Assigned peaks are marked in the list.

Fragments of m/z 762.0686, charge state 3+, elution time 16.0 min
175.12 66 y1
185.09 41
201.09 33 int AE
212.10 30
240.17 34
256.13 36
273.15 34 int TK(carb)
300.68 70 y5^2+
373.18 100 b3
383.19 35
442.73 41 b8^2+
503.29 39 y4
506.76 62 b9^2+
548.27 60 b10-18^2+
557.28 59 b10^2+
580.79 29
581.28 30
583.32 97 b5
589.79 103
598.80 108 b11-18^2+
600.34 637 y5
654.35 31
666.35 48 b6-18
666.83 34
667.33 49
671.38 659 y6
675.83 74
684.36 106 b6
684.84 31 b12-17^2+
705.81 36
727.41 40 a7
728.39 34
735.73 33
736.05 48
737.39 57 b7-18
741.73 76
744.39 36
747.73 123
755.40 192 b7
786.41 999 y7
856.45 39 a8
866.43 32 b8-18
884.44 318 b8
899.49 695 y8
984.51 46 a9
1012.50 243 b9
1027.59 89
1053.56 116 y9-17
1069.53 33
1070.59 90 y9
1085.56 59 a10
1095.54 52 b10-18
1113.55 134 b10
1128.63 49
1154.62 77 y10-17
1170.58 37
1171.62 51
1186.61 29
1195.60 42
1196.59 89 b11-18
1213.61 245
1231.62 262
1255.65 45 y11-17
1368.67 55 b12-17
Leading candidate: ESRPLTAEQTTK(carb)LDAPTNLR (prob. 90%)
Modified residues: carbamylation on K12; Error: +0.9 ppm; Matched intensity: 76%; Cleavages seen: 14 of 19; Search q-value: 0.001; Neutral mass: 2283.184 Da

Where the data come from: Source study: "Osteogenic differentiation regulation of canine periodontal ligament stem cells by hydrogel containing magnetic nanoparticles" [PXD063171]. In terms of species, the sample is from Canis lupus lupus. The sample: material: periodontal ligament stem cells. Digestion: trypsin. Instrument of acquisition: Q Exactive.